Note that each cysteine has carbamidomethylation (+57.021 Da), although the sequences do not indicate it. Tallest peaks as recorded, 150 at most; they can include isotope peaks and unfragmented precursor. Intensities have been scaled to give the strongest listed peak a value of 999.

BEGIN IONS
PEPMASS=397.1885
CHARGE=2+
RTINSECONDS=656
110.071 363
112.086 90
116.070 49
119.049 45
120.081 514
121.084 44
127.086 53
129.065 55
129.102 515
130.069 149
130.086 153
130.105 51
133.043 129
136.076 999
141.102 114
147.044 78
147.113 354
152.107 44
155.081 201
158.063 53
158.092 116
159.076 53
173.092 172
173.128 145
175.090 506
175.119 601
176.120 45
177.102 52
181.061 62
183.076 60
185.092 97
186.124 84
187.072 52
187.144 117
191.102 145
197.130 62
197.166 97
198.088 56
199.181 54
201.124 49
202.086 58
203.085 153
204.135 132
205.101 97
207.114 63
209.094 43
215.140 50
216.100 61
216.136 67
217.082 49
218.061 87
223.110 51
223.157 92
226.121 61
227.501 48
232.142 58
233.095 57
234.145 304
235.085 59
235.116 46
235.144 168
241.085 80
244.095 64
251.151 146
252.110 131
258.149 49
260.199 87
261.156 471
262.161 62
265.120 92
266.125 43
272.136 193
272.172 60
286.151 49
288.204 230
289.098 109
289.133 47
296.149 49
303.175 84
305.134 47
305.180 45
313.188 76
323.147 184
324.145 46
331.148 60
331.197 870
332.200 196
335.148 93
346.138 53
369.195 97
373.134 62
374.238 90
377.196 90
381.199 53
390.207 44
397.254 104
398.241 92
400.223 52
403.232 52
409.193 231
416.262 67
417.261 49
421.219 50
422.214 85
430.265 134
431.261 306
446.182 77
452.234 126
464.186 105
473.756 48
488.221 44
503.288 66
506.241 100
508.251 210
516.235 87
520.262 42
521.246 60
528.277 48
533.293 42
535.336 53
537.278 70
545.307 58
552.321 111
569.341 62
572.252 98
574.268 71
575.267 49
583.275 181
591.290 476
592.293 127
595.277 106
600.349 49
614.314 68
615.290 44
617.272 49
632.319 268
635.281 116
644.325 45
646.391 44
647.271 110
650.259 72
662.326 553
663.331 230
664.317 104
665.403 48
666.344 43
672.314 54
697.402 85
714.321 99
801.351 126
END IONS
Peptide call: MACGLGGK
How sure: 99%
Modified residues: only the fixed ones | Elemental formula: C31H56N10O10S2 | Monoisotopic mass: 792.3622 Da | Error: +0.3 ppm | Intensity explained: 26% | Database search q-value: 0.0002 | From protein: Importin 5 (IPO5, A0ABI0P597) | Residues: 346-353 | Taxon: Bos taurus | Observed mass: 792.362 Da
Peak annotations: [(129.102, "y1-H2O"), (130.086, "y1-NH3"), (130.105, "y1-H2O M+1"), (133.043, "C(cam) immonium"), (147.113, "y1"), (175.090, "a2"), (186.124, "y2-H2O"), (203.085, "b2"), (204.135, "y2"), (216.136, "y5++"), (261.156, "y3"), (262.161, "y3 M+1"), (289.098, "internal ACG"), (296.149, "y6++"), (374.238, "y4"), (431.261, "y5"), (574.268, "y6-NH3"), (575.267, "y6-NH3 M+1"), (591.290, "y6"), (592.293, "y6 M+1"), (647.271, "b7"), (662.326, "y7"), (663.331, "y7 M+1")]

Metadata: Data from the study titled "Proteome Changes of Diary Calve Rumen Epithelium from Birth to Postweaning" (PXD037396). The sample derives from Bos taurus. Sample details: strain: Holstein; material: rumen epithelium. Protease used: trypsin. Instrument = Q Exactive HF; fragmentation = HCD.